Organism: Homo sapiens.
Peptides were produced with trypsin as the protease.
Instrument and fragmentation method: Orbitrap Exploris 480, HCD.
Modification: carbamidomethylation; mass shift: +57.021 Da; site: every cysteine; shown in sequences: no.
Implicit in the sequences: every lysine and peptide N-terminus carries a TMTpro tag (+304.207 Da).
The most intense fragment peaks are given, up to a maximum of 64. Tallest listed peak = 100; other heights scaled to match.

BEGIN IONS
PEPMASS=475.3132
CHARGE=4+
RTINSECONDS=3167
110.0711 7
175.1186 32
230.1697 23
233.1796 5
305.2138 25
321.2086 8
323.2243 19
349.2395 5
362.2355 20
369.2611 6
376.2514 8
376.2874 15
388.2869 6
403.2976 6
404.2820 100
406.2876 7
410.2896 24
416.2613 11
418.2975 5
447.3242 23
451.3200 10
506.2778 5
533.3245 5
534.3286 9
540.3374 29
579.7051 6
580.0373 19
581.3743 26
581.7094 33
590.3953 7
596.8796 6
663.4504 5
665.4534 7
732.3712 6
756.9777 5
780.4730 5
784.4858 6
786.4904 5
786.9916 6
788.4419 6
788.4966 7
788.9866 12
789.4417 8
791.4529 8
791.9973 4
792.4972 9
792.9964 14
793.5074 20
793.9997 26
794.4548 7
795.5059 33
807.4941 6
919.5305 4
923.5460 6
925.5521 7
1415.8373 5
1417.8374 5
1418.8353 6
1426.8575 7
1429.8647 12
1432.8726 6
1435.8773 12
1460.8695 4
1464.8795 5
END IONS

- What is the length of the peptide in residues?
  The peptide has 8 residues.

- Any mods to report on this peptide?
  The answer is no.

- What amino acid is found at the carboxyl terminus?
  R, that is, arginine.

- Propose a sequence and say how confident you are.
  {"KLNDLVKR": 0.98}

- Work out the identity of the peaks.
  y1 (175.1186) | y4^2+ (410.2896) | b1^2+ (369.2611) | b4^2+ (540.3374) | b5^2+ (596.8796) | y2-NH3 (590.3953) | whole tag (305.2138)

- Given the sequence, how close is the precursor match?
  Theory gives m/z 475.3146; the error is then -3.0 ppm.

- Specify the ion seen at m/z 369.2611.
  Ion b1^2+ is the peak at m/z 369.2611: the first residue (K), charge 2+.